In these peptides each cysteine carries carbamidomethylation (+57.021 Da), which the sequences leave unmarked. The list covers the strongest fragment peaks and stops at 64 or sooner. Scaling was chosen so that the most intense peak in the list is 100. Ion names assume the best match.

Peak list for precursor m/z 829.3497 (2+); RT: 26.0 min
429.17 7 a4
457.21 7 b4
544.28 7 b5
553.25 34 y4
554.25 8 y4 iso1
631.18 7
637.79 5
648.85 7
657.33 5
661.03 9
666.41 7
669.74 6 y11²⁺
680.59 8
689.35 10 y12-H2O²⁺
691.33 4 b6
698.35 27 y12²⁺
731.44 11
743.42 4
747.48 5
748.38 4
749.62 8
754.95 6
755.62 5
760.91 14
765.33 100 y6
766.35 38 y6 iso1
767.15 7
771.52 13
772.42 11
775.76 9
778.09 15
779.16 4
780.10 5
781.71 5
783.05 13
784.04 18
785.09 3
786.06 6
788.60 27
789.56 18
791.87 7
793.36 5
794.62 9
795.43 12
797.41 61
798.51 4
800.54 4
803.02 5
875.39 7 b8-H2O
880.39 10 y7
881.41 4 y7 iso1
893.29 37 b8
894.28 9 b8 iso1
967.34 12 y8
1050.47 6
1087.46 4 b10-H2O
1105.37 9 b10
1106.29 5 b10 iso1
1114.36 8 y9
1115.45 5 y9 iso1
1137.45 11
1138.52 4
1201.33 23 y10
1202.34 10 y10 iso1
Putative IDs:
#1 YVGHSM(ox)SDPDSQYR: 0.99
Modifications: oxidation on M6; Matched intensity: 50%; Backbone bonds with an ion: 8 of 13; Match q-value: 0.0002; Protein: Pyruvate dehydrogenase E1 component subunit alpha (TCDM_05264, V5AZ52); Position in protein: 280-293; Organism: Trypanosoma cruzi; Neutral mass: 1656.685 Da

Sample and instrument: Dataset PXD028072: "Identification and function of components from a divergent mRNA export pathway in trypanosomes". Sample: Trypanosoma cruzi Dm28c. Sample details: strain: Dm28c; genotype: wild type. The proteins underwent trypsin digestion. The instrument in this experiment was LTQ Orbitrap XL ETD. Fragment m/z values are accurate only to about 0.5.